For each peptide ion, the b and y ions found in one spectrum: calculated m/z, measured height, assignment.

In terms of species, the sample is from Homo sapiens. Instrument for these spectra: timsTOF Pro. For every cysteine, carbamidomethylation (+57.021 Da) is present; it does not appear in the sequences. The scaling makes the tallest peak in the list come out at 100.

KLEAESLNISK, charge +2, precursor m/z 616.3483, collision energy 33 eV
234.145;39 y2
242.186;69 b2
371.229;62 b3
442.266;97 b4
571.309;55 b5
574.356;91 y5
658.341;100 b6
661.388;11 y6
771.425;49 b7
790.430;52 y7
861.468;49 y8
885.468;22 b8
990.510;78 y9
998.552;24 b9
1103.594;26 y10

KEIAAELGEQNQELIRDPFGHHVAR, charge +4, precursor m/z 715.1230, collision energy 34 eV
310.175;100 y5++
442.266;59 b4
460.746;48 y8++
513.303;59 b5
592.301;59 b11++
596.310;79 y10++
619.342;37 y5
642.346;23 b6
652.852;68 y11++
676.364;37 y6
755.430;25 b7
773.916;9 y13++
823.432;32 y7
837.945;45 y14++
894.966;27 y15++
911.987;22 b16++
920.485;37 y8
941.494;32 b9
958.996;57 y16++
969.500;55 b17++
1023.517;26 y17++
1035.512;66 y9
1052.028;63 y18++
1069.552;77 b10
1108.570;63 y19++
1183.595;42 b11
1208.609;32 y21++

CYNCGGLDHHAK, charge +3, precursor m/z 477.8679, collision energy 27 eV
324.101;48 b2
355.209;53 y3
417.714;55 y8++
438.144;53 b3
492.268;56 y4
554.751;54 y10++
598.175;10 b4
607.295;63 y5
636.283;100 y11++
712.218;10 b6
720.379;29 y6
777.400;56 y7
834.422;48 y8
994.452;33 y9

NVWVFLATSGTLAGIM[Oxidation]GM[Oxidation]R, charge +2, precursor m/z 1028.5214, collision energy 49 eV
214.119;12 b2
379.176;38 y3
400.198;100 b3
499.266;68 b4
526.211;22 y4
639.295;29 y5
646.335;34 b5
696.317;35 y6
759.419;57 b6
767.354;40 y7
830.456;10 b7
880.438;21 y8
931.504;13 b8
981.486;5 y9
1018.536;14 b9
1038.507;23 y10
1125.539;31 y11
1226.587;24 y12
1297.624;37 y13
1360.726;13 b13
1410.708;14 y14
1656.845;34 y16

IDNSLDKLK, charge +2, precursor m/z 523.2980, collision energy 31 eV
229.118;46 b2
260.197;48 y2
343.161;59 b3
430.193;34 b4
503.319;75 y4
543.277;48 b5
658.304;16 b6
786.399;52 b7
899.483;9 b8
932.505;100 y8

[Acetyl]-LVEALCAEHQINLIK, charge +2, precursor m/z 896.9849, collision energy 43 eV
255.170;56 b2
260.197;50 y2
373.281;85 y3
384.213;48 b3
455.250;100 b4
487.324;47 y4
568.334;77 b5
600.408;21 y5
728.365;9 b6
728.466;9 y6
799.402;62 b7
865.525;25 y7
994.568;47 y8
1225.636;33 y10
1306.646;23 b11
1538.800;21 y13

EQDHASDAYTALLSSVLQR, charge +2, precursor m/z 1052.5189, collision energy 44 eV
581.231;15 b5
668.263;100 b6
689.394;47 y6
783.290;21 b7
915.562;89 y8
986.599;74 y9
1017.391;20 b9
1118.438;68 b10

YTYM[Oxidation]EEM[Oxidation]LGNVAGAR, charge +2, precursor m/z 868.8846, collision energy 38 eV
265.118;21 b2
303.178;83 y3
374.215;69 y4
428.182;26 b3
473.283;65 y5
575.217;37 b4
587.326;24 y6
644.347;100 y7
704.260;27 b5
757.432;55 y8
833.302;12 b6
904.467;39 y9
980.338;24 b7
1033.510;27 y10
1093.422;13 b8
1162.552;24 y11
1264.486;22 b10
1309.588;17 y12
1434.592;11 b12

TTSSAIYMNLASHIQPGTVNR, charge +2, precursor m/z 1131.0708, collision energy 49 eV
289.162;55 y2
377.167;47 b4
388.230;33 y3
448.204;30 b5
489.278;23 y4
561.288;36 b6
643.352;100 y6
724.351;47 b7
771.411;61 y7
855.392;19 b8
884.495;19 y8
969.435;25 b9
1021.554;27 y9
1082.519;20 b10
1108.586;10 y10
1179.623;25 y11
1292.707;42 y12
1377.647;41 b13
1406.750;39 y13
1537.790;9 y14
1700.854;25 y15

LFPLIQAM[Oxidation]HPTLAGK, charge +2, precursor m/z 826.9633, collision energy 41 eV
204.134;32 y2
261.160;69 b2
275.171;43 y3
358.213;77 b3
388.255;40 y4
471.297;51 b4
489.303;55 y5
584.381;10 b5
586.356;85 y6
712.439;17 b6
723.415;100 y7
783.476;19 b7
870.450;80 y8
930.512;21 b8
941.487;63 y9
1067.571;18 b9
1069.546;57 y10
1182.630;30 y11
1265.671;10 b11
1295.714;23 y12
1378.755;15 b12
1392.767;9 y13
1449.792;4 b13

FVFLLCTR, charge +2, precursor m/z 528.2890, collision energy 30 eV
247.144;44 b2
276.167;29 y2
394.213;37 b3
436.197;28 y3
549.281;100 y4
662.365;62 y5
809.434;87 y6
908.502;27 y7

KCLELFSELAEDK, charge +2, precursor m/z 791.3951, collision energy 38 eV
262.140;44 y2
289.133;57 b2
391.182;21 y3
402.217;100 b3
462.219;45 y4
531.260;39 b4
575.304;28 y5
644.344;51 b5
704.346;40 y6
791.378;82 y7
791.412;59 b6
878.444;17 b7
938.447;61 y8
1007.487;48 b8
1051.531;22 y9
1180.573;51 y10
1191.608;13 b10
1293.657;22 y11
1320.650;10 b11
1453.688;58 y12